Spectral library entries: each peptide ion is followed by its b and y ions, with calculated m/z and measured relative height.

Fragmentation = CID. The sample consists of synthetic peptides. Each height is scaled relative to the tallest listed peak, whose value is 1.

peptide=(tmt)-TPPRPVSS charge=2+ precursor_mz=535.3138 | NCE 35
    193.082(0.03) "y(2)"
    331.218(0.60) "b(1)"
    341.216(0.28) "b(4)^2"
    370.208(0.02) "y(7)^2"
    389.203(0.15) "y(4)"
    389.742(0.05) "b(5)^2"
    428.271(0.01) "b(2)"
    439.276(0.05) "b(6)^2"
    482.793(0.26) "b(7)^2"
    525.323(0.06) "b(3)"
    545.304(0.02) "y(5)"
    642.357(0.04) "y(6)"
    681.424(0.08) "b(4)"
    739.410(1.00) "y(7)"
    877.546(0.06) "b(6)"

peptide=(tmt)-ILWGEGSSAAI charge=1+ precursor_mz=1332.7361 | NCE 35
    456.338(0.09) "b(2)"
    642.418(0.16) "b(3)"
    691.326(0.01) "y(8)"
    699.439(0.08) "b(4)"
    828.482(0.30) "b(5)"
    877.405(0.06) "y(9)"
    885.503(0.12) "b(6)"
    972.535(0.21) "b(7)"
    990.489(0.05) "y(10)"
    1059.567(0.24) "b(8)"
    1130.604(0.41) "b(9)"
    1201.641(1.00) "b(10)"

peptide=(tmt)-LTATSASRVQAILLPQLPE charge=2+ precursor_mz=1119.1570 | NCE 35
    343.254(0.01) "b(1)"
    358.197(0.03) "y(3)"
    444.302(0.02) "b(2)"
    515.339(0.02) "b(3)"
    558.832(0.01) "b(9)^2"
    583.309(0.21) "y(5)"
    616.387(0.03) "b(4)"
    658.380(0.02) "b(11)^2"
    688.917(0.04) "y(12)^2"
    696.393(0.08) "y(6)"
    703.419(0.03) "b(5)"
    714.922(0.05) "b(12)^2"
    732.433(0.02) "y(13)^2"
    767.951(0.01) "y(14)^2"
    771.464(0.18) "b(13)^2"
    774.456(0.02) "b(6)"
    809.477(0.14) "y(7)"
    828.006(0.44) "b(14)^2"
    861.488(0.03) "b(7)"
    876.533(0.06) "b(15)^2"
    897.510(0.04) "y(17)^2"
    922.561(0.06) "y(8)"
    940.562(0.45) "b(16)^2"
    948.033(0.06) "y(18)^2"
    993.598(0.03) "y(9)"
    997.104(0.82) "b(17)^2"
    1017.589(0.04) "b(8)"
    1045.630(0.06) "b(18)^2"
    1244.716(0.04) "b(10)"
    1315.753(0.04) "b(11)"
    1376.826(0.02) "y(12)"
    1428.837(0.16) "b(12)"
    1463.858(0.02) "y(13)"
    1534.895(0.02) "y(14)"
    1541.921(0.17) "b(13)"
    1621.927(0.04) "y(15)"
    1655.005(1.00) "b(14)"
    1722.975(0.02) "y(16)"
    1794.012(0.01) "y(17)"
    1880.117(0.04) "b(16)"
    1895.060(0.03) "y(18)"
    1993.201(0.06) "b(17)"

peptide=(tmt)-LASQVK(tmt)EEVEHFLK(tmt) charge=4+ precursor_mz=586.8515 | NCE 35
    318.718(0.01) "y(3)^2"
    343.254(0.02) "b(1)"
    376.276(0.31) "y(1)"
    377.552(0.04) "y(7)^3"
    387.247(0.22) "y(4)^2"
    414.291(0.03) "b(2)"
    451.768(0.03) "y(5)^2"
    489.360(0.76) "y(2)"
    501.323(0.09) "b(3)"
    543.358(0.11) "b(6)^2"
    565.824(0.04) "y(7)^2"
    570.326(1.00) "b(11)^3"
    572.675(0.02) "y(10)^3"
    607.879(0.12) "b(7)^2"
    619.349(0.54) "b(12)^3"
    629.382(0.05) "b(4)"
    630.345(0.02) "y(8)^2"
    636.428(0.58) "y(3)"
    644.372(0.01) "y(12)^3"
    657.043(0.17) "b(13)^3"
    668.051(0.04) "y(13)^3"
    672.400(0.33) "b(8)^2"
    721.935(0.25) "b(9)^2"
    728.450(0.01) "b(5)"
    773.487(0.08) "y(4)"
    786.456(0.86) "b(10)^2"
    808.974(0.02) "y(9)^2"
    854.985(0.09) "b(11)^2"
    902.530(0.02) "y(5)"

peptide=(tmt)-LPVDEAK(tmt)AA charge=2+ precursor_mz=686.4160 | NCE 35
    343.254(0.30) "b(1)"
    515.293(0.03) "y(8)^2"
    518.350(0.04) "y(3)"
    539.375(0.02) "b(3)"
    589.387(0.08) "y(4)"
    606.374(0.12) "b(7)^2"
    641.892(0.14) "b(8)^2"
    654.402(0.31) "b(4)"
    718.430(0.34) "y(5)"
    783.445(0.06) "b(5)"
    833.457(0.07) "y(6)"
    854.482(0.02) "b(6)"
    932.525(0.02) "y(7)"
    1029.578(1.00) "y(8)"

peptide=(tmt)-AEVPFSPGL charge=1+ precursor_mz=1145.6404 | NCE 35
    373.208(0.02) "y(4)"
    430.250(0.48) "b(2)"
    529.318(0.89) "b(3)"
    617.329(0.13) "y(6)"
    626.371(0.06) "b(4)"
    716.398(0.05) "y(7)"
    773.440(0.32) "b(5)"
    860.472(1.00) "b(6)"
    957.524(0.02) "b(7)"
    1014.546(0.10) "b(8)"

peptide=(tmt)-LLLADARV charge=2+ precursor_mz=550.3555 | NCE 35
    230.629(0.02) "y(4)^2"
    343.254(0.03) "b(1)"
    345.224(0.68) "y(3)"
    456.338(0.04) "b(2)"
    491.816(0.05) "b(7)^2"
    569.422(0.04) "b(3)"
    640.460(0.03) "b(4)"
    644.373(0.02) "y(6)"
    755.486(1.00) "b(5)"
    757.457(0.05) "y(7)"
    826.524(0.01) "b(6)"

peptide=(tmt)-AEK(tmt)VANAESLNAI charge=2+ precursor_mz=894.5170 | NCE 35
    301.207(0.03) "b(1)"
    430.250(0.04) "b(2)"
    517.298(0.02) "y(5)"
    536.332(0.09) "b(6)^2"
    571.850(0.05) "b(7)^2"
    636.372(0.28) "b(8)^2"
    646.341(0.03) "y(6)"
    679.896(0.18) "y(11)^2"
    717.378(0.01) "y(7)"
    736.430(0.27) "b(10)^2"
    744.417(0.02) "y(12)^2"
    787.508(0.13) "b(3)"
    793.451(0.91) "b(11)^2"
    828.970(1.00) "b(12)^2"
    831.421(0.13) "y(8)"
    886.576(0.14) "b(4)"
    957.613(0.05) "b(5)"
    1071.656(0.05) "b(6)"
    1142.693(0.03) "b(7)"
    1271.736(0.05) "b(8)"
    1358.784(0.02) "y(11)"
    1471.852(0.01) "b(10)"